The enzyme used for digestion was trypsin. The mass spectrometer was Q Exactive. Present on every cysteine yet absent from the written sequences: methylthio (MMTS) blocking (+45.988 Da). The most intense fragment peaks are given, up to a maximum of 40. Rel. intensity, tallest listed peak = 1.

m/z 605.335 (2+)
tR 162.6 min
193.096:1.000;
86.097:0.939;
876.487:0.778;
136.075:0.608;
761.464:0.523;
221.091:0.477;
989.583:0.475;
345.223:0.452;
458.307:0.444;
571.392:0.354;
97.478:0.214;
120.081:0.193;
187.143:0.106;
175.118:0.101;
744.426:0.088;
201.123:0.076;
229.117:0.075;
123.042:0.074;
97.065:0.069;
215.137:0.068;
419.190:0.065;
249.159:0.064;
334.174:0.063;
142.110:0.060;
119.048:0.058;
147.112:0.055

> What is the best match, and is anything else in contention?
{"GYLDW(kyn)LLGLR": "strong"}

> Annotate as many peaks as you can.
193.10 is a2; 86.10 is Imm-L/I; 876.49 is y7; 136.08 is Imm-Y; 761.46 is y6; 221.09 is b2; 989.58 is y8; 345.22 is y3; 458.31 is y4; 571.39 is y5; 175.12 is y1; 201.12 is internal LD-CO; 229.12 is internal LD; 419.19 is internal LDW(kyn); 334.17 is b3